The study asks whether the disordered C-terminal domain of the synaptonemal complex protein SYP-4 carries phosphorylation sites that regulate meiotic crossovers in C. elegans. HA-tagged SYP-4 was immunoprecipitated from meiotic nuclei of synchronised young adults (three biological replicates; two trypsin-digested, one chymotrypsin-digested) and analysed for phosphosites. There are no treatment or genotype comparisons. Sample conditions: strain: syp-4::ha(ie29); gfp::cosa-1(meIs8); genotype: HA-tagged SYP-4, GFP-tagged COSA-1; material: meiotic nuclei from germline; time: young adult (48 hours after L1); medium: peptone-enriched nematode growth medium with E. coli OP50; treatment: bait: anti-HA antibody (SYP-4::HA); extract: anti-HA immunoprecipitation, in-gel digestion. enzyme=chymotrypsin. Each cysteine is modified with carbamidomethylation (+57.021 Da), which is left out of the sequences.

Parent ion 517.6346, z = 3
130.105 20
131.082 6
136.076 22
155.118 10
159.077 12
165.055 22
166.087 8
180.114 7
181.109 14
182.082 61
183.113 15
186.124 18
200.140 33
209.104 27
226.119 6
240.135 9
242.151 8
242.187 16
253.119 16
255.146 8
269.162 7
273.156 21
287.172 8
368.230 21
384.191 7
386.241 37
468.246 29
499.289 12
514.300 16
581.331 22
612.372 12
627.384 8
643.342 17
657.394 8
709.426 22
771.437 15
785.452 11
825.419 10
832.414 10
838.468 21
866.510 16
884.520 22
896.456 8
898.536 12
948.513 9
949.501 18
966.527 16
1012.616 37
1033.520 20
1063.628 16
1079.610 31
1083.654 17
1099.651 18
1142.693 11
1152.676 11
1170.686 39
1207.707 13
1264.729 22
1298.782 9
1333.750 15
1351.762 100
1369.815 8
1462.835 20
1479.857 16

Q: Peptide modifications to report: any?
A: No, nothing to report.

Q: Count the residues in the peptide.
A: Number of residues: 14.

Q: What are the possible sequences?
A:
* AKSGKLQEKLKSAY	0.99

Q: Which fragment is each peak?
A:
131.082: internal SA-CO
136.076: imm. Y
159.077: internal SA
182.082: y1+
183.113: b2-NH3+
186.124: internal GK
200.140: b2+
242.151: internal LQ
242.187: internal KL
253.119: y2+
255.146: internal KSG-H2O
269.162: b3-H2O+
273.156: internal KSG
287.172: b3+
386.241: internal SGKL
468.246: y4+
499.289: internal KLQE
581.331: y5+
709.426: y6+
838.468: y7+
948.513: y8-H2O+
949.501: y8-NH3+
966.527: y8+
1079.610: y9+
1083.654: b10+
1207.707: y10+
1264.729: y11+
1298.782: b12+
1333.750: y12-H2O+
1351.762: y12+
1369.815: b13+
1462.835: y13-NH3+
1479.857: y13+

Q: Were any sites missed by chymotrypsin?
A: It contains 2, located after L6 and L10.

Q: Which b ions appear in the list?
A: b2, b3, b10, b12 and b13.

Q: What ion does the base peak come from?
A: Ion y12+ is the peak at m/z 1351.762: the last 12 residues (SGKLQEKLKSAY), charge 1+.